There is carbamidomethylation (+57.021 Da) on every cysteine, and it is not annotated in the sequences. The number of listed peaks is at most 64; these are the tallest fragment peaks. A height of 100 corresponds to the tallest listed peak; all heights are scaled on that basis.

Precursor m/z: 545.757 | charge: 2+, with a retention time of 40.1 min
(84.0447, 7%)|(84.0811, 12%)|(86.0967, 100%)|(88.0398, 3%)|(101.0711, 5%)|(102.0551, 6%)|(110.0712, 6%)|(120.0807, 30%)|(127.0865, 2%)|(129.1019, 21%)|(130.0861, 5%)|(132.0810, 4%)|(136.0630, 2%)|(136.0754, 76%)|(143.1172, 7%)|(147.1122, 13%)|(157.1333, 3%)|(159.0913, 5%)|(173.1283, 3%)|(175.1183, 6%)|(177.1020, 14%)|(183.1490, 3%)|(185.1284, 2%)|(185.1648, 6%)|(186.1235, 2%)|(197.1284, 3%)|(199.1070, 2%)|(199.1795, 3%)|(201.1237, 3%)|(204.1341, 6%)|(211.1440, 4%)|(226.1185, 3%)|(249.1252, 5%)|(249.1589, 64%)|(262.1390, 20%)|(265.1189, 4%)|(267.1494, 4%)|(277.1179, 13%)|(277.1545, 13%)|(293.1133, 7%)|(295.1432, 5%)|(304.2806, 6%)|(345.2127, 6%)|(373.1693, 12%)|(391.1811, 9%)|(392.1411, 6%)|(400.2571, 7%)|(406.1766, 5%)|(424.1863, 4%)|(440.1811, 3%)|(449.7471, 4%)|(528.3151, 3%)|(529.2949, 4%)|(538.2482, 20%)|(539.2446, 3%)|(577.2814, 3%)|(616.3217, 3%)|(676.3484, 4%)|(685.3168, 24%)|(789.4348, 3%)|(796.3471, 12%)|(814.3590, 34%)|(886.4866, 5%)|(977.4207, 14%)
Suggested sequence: LYEFFEDK, very high
Molecular formula: C53H71N9O16
Monoisotopic mass: 1089.5019 Da
Matched intensity: 78%
Bonds covered: 7 of 7
Precursor neutral mass: 1089.499 Da
Matched peaks:
(84.0447, 7%) imm(E-H2O)|(84.0811, 12%) imm(K-NH3)|(86.0967, 100%) imm(L/I)|(88.0398, 3%) imm(D)|(101.0711, 5%) ?|(102.0551, 6%) imm(E)|(110.0712, 6%) ?|(120.0807, 30%) imm(F)|(127.0865, 2%) ?|(129.1019, 21%) y(1)-H2O|(130.0861, 5%) y(1)-NH3|(132.0810, 4%) ?|(136.0630, 2%) ?|(136.0754, 76%) imm(Y)|(143.1172, 7%) ?|(147.1122, 13%) y(1)|(157.1333, 3%) ?|(159.0913, 5%) ?|(173.1283, 3%) ?|(175.1183, 6%) ?|(177.1020, 14%) ?|(183.1490, 3%) ?|(185.1284, 2%) ?|(185.1648, 6%) ?|(186.1235, 2%) ?|(197.1284, 3%) ?|(199.1070, 2%) ?|(199.1795, 3%) ?|(201.1237, 3%) ?|(204.1341, 6%) ?|(211.1440, 4%) ?|(226.1185, 3%) ?|(249.1252, 5%) ?|(249.1589, 64%) a(2)|(262.1390, 20%) y(2)|(265.1189, 4%) internal YE-CO|(267.1494, 4%) internal FF-CO|(277.1179, 13%) internal EF|(277.1545, 13%) b(2)|(293.1133, 7%) internal YE|(295.1432, 5%) internal FF|(304.2806, 6%) ?|(345.2127, 6%) ?|(373.1693, 12%) y(3)-H2O|(391.1811, 9%) y(3)|(392.1411, 6%) internal FED|(400.2571, 7%) ?|(406.1766, 5%) internal EFF-H2O|(424.1863, 4%) internal EFF|(440.1811, 3%) internal YEF|(449.7471, 4%) ?|(528.3151, 3%) ?|(529.2949, 4%) ?|(538.2482, 20%) y(4)|(539.2446, 3%) ?|(577.2814, 3%) ?|(616.3217, 3%) ?|(676.3484, 4%) ?|(685.3168, 24%) y(5)|(789.4348, 3%) ?|(796.3471, 12%) y(6)-H2O|(814.3590, 34%) y(6)|(886.4866, 5%) ?|(977.4207, 14%) y(7)

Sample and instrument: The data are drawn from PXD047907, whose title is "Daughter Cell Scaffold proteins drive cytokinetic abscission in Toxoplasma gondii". Sample origin: Toxoplasma gondii GT1. Sample conditions: material: tachyzoites. Proteins were cut into peptides with trypsin. Tandem mass spectra were obtained on Q Exactive.